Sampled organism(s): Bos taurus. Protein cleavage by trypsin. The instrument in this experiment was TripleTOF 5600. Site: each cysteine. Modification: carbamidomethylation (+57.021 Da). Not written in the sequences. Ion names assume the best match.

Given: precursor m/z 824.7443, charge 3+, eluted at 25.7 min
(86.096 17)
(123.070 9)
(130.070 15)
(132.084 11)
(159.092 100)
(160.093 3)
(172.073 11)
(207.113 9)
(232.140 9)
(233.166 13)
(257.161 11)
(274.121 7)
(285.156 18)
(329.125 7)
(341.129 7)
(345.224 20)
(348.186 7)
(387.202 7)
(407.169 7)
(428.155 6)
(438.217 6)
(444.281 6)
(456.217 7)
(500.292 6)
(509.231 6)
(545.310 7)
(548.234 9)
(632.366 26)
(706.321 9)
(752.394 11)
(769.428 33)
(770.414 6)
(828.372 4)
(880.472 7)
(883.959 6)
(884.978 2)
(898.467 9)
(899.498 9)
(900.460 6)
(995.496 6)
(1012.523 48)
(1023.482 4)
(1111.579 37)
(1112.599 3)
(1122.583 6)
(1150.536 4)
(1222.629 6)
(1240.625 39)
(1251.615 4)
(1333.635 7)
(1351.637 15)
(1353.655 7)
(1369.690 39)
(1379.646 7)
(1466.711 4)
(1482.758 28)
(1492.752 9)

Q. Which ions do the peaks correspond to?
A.
m/z 232.140: y2
m/z 345.224: y3
m/z 632.366: y6
m/z 769.428: y7
m/z 898.467: y8
m/z 1012.523: y9
m/z 1111.579: y10
m/z 1240.625: y11
m/z 1369.690: y12
m/z 1482.758: y13
m/z 883.959: y16^2
m/z 706.321: b6
m/z 752.394: y7-17
m/z 880.472: y8-18
m/z 995.496: y9-17
m/z 1222.629: y11-18
m/z 1351.637: y12-18
m/z 341.129: b3-18
m/z 428.155: b4-18
m/z 172.073: internal-GN
m/z 274.121: internal-WS
m/z 285.156: internal-LGN
m/z 86.096: imm L/I
m/z 159.092: imm W
m/z 160.093: imm W M+1

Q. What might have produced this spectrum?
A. GDWSFLGNILEEVNEHSTVIGR
How sure: 0.99
Close rivals: none

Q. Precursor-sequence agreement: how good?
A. Computed m/z 824.7433, giving +1.2 ppm error.

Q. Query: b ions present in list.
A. b6.

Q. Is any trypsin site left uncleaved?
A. Missed sites: 0.